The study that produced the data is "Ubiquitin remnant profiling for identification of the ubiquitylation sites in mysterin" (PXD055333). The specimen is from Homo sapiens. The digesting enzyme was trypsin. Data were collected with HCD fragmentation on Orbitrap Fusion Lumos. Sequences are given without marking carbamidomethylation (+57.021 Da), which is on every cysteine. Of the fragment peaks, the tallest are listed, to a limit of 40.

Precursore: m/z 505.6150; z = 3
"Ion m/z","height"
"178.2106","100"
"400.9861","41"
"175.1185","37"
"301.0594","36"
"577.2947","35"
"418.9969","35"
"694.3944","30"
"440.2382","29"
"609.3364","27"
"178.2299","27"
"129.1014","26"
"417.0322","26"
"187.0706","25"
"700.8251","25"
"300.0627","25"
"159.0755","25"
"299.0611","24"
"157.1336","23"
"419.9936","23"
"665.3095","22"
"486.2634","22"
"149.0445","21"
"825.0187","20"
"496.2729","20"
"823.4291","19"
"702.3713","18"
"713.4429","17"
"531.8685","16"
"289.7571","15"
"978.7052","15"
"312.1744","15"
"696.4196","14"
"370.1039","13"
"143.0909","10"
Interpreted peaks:
175.1185 → y1
312.1744 → y2
440.2382 → y3
486.2634 → b4
577.2947 → y4
Sequence: RIESPLK[+114.0429]HQHR
Est. probability: 99%
Modifications: a diglycine remnant of ubiquitin on K7; Theoretical neutral mass: 1513.8226 Da; Error: +0.4 ppm; Explained intensity: 16%; Bond coverage: 5 of 10; From protein: mRNA export factor RAE1 (RAE1, P78406); Residues: 206-216; Order not fixed by the main ion series: R1-S4, P5-K7